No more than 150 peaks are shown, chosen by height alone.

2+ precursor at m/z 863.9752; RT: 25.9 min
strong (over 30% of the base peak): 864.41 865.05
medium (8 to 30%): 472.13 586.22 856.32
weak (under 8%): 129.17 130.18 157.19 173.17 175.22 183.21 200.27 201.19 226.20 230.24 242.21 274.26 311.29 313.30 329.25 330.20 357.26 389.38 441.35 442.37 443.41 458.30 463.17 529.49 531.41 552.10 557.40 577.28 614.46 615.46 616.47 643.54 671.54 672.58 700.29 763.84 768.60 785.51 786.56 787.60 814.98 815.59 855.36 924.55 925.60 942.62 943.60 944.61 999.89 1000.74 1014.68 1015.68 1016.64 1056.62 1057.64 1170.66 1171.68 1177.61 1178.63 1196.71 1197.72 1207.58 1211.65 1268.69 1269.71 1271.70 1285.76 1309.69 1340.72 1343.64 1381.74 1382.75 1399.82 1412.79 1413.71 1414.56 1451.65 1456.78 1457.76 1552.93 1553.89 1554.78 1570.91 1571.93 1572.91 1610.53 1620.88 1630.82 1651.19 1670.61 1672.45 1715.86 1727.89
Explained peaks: 175.22 y1, 531.41 y4, 942.62 y8, 472.13 y8++, 1057.64 y9, 1170.66 y10, 586.22 y10++, 201.19 b2, 329.25 b3, 442.37 b4, 557.40 b5, 785.51 b7, 1196.71 b11, 1552.93 b14, 924.55 y8-H2O, 925.60 y8-NH3, 311.29 b3-H2O, 1178.63 b11-H2O, 855.36 p-H2O++, 943.60 y8 iso1, 1171.68 y10 iso1
Sequence: VTQLDLDGPKELSRR (0.99)
Chemical formula: C73H127N23O25
Monoisotopic mass: 1725.9373 Da
Precursor error: -0.9 ppm
Cleavages seen: 8 of 14
Protein: 28 kDa heat- and acid-stable phosphoprotein (Pdap1, Q3UHX2)
Location: 96-110
Neutral mass: 1725.936 Da

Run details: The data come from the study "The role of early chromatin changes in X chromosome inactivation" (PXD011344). The material is from Mus musculus. Conditions of this sample: strain: TX1072 female embryonic stem cell line or derived clone; material: embryonic stem cell nuclear extract; extract: anti-FLAG immunoprecipitation, on-bead digest. For digestion, trypsin was used. Measured on Orbitrap Fusion (HCD). Fragments were measured at unit resolution, so match them within 0.5 m/z.